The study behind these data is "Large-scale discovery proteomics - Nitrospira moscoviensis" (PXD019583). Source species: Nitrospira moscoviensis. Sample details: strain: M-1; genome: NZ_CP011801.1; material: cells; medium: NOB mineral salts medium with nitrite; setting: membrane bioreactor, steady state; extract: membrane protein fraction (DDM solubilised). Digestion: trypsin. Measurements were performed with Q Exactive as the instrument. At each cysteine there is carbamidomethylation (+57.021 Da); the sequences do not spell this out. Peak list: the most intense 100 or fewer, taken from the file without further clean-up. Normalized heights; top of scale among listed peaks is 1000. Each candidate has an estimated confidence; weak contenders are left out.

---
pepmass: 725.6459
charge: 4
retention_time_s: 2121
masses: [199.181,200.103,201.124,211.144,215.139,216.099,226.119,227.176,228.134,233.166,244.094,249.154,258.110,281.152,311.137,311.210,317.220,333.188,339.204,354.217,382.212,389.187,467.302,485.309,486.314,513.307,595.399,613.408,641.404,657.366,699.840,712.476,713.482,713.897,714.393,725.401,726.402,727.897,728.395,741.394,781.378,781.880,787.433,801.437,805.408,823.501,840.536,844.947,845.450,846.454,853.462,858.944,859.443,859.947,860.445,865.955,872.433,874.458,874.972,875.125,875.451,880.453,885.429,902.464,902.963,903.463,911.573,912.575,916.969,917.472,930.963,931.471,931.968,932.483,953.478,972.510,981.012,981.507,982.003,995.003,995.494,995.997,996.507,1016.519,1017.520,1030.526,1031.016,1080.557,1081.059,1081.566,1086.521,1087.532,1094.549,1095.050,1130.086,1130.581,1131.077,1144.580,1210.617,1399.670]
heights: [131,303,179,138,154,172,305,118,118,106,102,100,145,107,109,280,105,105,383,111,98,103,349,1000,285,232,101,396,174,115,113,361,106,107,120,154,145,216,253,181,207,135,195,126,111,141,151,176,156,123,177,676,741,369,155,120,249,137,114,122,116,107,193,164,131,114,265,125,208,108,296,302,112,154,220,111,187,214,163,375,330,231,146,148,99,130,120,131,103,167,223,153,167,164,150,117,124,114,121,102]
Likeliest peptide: [Formyl]-DRLTINMVDRVLFDSGQAQVKPAGLK
Estimated confidence: very low
Other possibilities: DRLT[Formyl]INMVDRVLFDSGQAQVKPAGLK [very low]
Observed mass: 2898.554 Da
Marked peaks (top candidate): 226.12 [internal PAG] | 317.22 [y3] | 339.20 [internal PAGL] | 354.22 [internal KPAG] | 485.31 [y5] | 486.31 [y5 iso1] | 613.41 [y6] | 712.48 [y7] | 713.48 [y7 iso1] | 714.39 [y14-H2O²⁺] | 727.90 [b12²⁺] | 728.40 [b12²⁺ iso1] | 741.39 [b6] | 801.44 [b13²⁺] | 823.50 [y8-NH3] | 840.54 [y8] | 858.94 [b14²⁺] | 859.44 [b14²⁺ iso1] | 859.95 [b14²⁺ iso2] | 860.45 [b14²⁺ iso3] | 872.43 [b7] | 902.46 [b15²⁺] | 902.96 [b15²⁺ iso1] | 903.46 [b15²⁺ iso2] | 911.57 [y9] | 912.58 [y9 iso1] | 930.96 [b16²⁺] | 931.47 [b16²⁺ iso1] | 931.97 [b16²⁺ iso2] | 995.00 [b17²⁺] | 1030.53 [b18²⁺] | 1086.52 [b9] | 1087.53 [b9 iso1] | 1094.55 [b19²⁺] | 1095.05 [b19²⁺ iso1]